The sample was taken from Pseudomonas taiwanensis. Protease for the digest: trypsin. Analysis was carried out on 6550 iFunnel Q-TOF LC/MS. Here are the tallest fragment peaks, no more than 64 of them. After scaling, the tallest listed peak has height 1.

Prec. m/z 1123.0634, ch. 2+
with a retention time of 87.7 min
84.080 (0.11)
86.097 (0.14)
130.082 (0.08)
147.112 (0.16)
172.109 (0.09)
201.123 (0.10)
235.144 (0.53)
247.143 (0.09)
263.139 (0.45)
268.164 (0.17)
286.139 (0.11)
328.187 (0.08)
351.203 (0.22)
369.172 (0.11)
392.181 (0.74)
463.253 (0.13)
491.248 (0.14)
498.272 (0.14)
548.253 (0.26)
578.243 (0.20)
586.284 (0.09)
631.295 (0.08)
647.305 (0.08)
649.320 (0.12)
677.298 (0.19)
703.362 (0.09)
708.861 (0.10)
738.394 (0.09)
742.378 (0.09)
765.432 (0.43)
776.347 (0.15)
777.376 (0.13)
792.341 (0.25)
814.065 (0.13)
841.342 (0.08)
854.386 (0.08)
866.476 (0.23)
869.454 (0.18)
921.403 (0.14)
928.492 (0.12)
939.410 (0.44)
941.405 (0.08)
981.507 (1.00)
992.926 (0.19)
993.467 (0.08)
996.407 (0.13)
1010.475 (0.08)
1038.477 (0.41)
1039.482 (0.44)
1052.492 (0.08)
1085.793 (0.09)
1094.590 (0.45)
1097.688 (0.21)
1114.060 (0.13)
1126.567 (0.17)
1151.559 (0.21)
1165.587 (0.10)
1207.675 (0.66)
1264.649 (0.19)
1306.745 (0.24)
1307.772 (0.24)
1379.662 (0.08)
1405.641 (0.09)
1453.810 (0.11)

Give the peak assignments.
m/z 147.112: y1 +K
m/z 351.203: y3 +GF
m/z 498.272: y4 +F
m/z 765.432: y7 +PGL
m/z 866.476: y8 +T
m/z 981.507: y9 +D
m/z 1094.590: y10 +I
m/z 1207.675: y11 +L
m/z 1306.745: y12 +V
m/z 1453.810: y13 +F
m/z 263.139: b2 +VY
m/z 392.181: b3 +E
m/z 491.248: b4 +V
m/z 792.341: b7 +GED
m/z 939.410: b8 +F
m/z 1038.477: b9 +V
m/z 1151.559: b10 +L
m/z 1264.649: b11 +I
m/z 1379.662: b12 +D
m/z 921.403: b8-H2O
m/z 235.144: a2
m/z 463.253: a4
m/z 1114.060: precursor-H2O^2
m/z 247.143: internal FV
m/z 268.164: internal PGL
m/z 286.139: internal EVG
m/z 84.080: immonium K-NH3
m/z 86.097: immonium L/I
m/z 1039.482: b9 isotope

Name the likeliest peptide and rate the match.
VYEVGEDFVLIDTPGLFGFK
Probability: 0.99

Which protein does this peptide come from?
50S ribosome-binding GTPase (HU747_04750, A0ABR6V3X6), residues 97 to 116.